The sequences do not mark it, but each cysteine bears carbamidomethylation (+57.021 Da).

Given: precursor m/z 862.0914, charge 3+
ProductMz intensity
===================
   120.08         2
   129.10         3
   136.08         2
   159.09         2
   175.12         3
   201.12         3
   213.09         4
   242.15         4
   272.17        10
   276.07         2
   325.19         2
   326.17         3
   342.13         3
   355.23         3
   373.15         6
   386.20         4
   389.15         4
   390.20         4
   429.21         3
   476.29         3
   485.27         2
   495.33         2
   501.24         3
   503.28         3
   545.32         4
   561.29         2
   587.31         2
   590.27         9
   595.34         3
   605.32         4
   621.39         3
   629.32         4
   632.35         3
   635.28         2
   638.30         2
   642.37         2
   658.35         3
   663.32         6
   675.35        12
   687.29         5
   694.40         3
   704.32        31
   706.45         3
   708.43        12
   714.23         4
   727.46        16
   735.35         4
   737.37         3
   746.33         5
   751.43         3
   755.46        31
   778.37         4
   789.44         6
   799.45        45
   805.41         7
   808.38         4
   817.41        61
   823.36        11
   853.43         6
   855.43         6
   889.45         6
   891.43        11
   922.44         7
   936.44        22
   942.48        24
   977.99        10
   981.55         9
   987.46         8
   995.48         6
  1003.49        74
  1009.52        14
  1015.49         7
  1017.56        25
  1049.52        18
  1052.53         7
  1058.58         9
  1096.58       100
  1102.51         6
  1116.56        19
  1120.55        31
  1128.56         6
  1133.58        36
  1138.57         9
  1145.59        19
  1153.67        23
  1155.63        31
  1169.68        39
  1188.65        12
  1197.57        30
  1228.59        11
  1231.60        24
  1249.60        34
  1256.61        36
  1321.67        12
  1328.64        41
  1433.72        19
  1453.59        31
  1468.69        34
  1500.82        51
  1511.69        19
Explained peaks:
| m/z | ion |
|---|---|
| 390.20 | y3 +NEK |
| 590.27 | y5 +AE |
| 704.32 | y6 +N |
| 817.41 | y7 +L |
| 1003.49 | y8 +W |
| 1116.56 | y9 +L |
| 1231.60 | y10 +D |
| 1328.64 | y11 +P |
| 242.15 | b2 +LQ |
| 545.32 | b4 +FR |
| 642.37 | b5 +P |
| 755.46 | b6 +L |
| 981.55 | b8 +PE |
| 1096.58 | b9 +D |
| 1256.61 | b10 +C |
| 1468.69 | b12 +PD |
| 129.10 | y1-H2O |
| 501.24 | y4-H2O |
| 687.29 | y6-NH3 |
| 727.46 | a6 |
| 326.17 | int. PDL |
| 342.13 | int. PED |
| 120.08 | immonium F |
| 159.09 | immonium W |
Sequence: LQFRPLPEDCPDLWLNAENEK, near certain
Modified residues: only the fixed ones
Precursor error: +3.7 ppm
Taxon: Toxoplasma gondii
Precursor neutral mass: 2583.252 Da
Order not fixed by the main ion series: L1-Q2, F3-R4, P7-E8, A17-E18, N19-K21

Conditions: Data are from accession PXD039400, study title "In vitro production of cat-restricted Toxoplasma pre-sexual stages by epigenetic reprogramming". The study covers Homo sapiens and Toxoplasma gondii RH. Proteins were proteolysed with trypsin. Spectra were acquired on Q Exactive HF.